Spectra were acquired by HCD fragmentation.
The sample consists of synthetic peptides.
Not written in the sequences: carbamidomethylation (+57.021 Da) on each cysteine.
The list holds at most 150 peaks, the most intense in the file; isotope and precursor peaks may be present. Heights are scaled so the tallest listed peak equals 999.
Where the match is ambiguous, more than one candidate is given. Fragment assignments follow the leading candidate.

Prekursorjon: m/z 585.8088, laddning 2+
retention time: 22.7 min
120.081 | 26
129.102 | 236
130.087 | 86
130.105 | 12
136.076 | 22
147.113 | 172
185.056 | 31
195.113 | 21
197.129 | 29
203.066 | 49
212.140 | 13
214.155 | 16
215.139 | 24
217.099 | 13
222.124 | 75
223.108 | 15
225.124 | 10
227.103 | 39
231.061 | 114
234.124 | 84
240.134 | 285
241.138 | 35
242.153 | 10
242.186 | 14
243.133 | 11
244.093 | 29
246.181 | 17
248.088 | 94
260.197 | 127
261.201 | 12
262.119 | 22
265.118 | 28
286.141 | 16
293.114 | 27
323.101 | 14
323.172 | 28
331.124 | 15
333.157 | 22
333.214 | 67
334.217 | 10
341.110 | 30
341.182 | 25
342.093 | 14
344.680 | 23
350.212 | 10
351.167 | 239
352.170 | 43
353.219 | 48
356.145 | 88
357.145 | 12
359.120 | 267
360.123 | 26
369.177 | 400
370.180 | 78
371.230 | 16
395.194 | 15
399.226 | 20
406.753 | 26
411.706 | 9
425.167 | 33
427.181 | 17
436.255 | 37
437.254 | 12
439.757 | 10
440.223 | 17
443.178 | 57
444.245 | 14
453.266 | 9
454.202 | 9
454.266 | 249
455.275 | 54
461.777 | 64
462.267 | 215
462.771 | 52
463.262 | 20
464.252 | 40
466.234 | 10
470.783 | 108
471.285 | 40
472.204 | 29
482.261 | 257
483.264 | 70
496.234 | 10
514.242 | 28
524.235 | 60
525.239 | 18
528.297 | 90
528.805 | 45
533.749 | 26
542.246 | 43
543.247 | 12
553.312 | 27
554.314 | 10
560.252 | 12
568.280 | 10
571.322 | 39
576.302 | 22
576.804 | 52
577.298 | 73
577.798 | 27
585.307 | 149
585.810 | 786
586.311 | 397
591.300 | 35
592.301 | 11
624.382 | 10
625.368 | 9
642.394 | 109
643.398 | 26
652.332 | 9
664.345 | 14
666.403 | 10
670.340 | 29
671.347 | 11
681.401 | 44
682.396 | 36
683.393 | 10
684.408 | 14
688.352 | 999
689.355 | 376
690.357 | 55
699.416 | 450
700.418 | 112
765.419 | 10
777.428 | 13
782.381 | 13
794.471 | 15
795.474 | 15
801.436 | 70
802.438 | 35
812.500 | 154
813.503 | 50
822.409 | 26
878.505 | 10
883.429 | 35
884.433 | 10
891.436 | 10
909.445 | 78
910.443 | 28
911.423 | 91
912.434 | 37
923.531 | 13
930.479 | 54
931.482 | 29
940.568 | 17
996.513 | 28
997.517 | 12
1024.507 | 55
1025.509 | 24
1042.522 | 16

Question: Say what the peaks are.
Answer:
y_1	147.113
y_2	260.197
y_5	642.394
y_6	699.416
y_6++	350.212
y_7	812.500
y_7++	406.753
y_8++	470.783
y_9++	528.297
b_2	231.061
b_3	359.120
b_4	472.204
b_7	782.381
b_8	911.423
b_9	1024.507
y_1-H2O	129.102
y_1-NH3	130.087
y_2-H2O	242.186
y_3-H2O	371.230
y_5-H2O	624.382
y_5-NH3	625.368
y_6-H2O	681.401
y_7-NH3	795.474
y_8-NH3	923.531
y_8-H2O++	461.777
y_8-NH3++	462.267
b_3-H2O	341.110
b_3-NH3	342.093
a_2	203.066
a_3	331.124
a_8	883.429
a_9	996.513
precursor-H2O++	576.804
precursor-NH3++	577.298
precursor++	585.810
int(GPRE)	440.223
y_1-H2O isotope	130.105
y_2 isotope	261.201
b_3 isotope	360.123
y_8-NH3++ isotope	462.771
y_8++ isotope	471.285
precursor-NH3++ isotope	577.798
precursor++ isotope	586.311
y_5 isotope	643.398
y_6 isotope	700.418
y_7 isotope	813.503
a_8 isotope	884.433
b_8 isotope	912.434
a_9 isotope	997.517
b_9 isotope	1025.509

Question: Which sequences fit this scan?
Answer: DDQLGPRELK (prob. 0.99)

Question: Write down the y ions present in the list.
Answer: y1, y2, y5, y6, y7, y8 and y9.